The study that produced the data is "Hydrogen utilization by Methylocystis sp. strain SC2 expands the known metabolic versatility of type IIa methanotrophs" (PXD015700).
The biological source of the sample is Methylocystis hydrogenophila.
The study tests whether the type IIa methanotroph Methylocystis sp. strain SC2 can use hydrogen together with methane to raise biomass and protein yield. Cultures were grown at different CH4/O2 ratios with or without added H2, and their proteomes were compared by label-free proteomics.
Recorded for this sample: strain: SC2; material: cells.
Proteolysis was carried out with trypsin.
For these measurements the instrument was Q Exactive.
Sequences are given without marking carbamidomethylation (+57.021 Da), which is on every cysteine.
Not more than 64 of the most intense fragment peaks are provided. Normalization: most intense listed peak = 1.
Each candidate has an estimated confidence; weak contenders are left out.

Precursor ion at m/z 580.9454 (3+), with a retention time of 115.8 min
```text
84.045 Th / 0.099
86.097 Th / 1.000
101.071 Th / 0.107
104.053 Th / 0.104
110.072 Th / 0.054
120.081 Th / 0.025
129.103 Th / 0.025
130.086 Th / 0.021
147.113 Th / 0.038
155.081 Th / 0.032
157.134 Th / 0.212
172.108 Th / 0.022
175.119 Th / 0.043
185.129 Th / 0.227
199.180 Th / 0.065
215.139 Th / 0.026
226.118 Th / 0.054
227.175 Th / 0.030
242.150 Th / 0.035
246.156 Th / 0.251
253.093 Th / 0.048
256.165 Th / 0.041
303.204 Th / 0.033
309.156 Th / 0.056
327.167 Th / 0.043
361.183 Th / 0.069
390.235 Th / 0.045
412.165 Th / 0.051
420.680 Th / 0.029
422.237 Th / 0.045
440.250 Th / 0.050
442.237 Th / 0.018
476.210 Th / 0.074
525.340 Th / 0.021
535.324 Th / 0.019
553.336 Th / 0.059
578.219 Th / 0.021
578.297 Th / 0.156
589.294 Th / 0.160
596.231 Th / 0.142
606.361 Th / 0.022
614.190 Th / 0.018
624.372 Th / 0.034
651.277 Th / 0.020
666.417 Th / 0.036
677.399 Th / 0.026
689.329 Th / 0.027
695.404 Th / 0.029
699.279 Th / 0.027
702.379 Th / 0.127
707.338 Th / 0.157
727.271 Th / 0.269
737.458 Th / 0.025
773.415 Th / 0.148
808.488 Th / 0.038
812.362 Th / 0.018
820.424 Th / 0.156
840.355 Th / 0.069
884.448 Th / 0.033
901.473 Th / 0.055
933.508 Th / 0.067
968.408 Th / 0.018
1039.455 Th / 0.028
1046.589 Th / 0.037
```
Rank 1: HDIDDMLQALLDDAR (confidence 99%)
Modifications: none
Chemical formula: C72H117N21O27S
Precursor error: -0.3 ppm
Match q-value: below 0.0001
Neutral mass: 1739.814 Da
Order not shown by the fragments: H1-D2, I3-D5
Annotation:
mz,ion
175.12,y1
246.16,y2
361.18,y3
476.21,y4
589.29,y5
702.38,y6
773.42,y7
901.47,y8
253.09,b2
596.23,b5
727.27,b6
840.36,b7
420.68,b7++
968.41,b8
1039.46,b9
884.45,y8-NH3
442.24,y8-H2O++
578.22,b5-H2O
699.28,a6
812.36,a7
157.13,int(AL-CO)
185.13,int(AL)
199.18,int(LL-CO)
227.18,int(LL)
242.15,int(LQ)
84.05,immonium Q-NH3
86.10,immonium L/I
101.07,immonium Q
104.05,immonium M
110.07,immonium H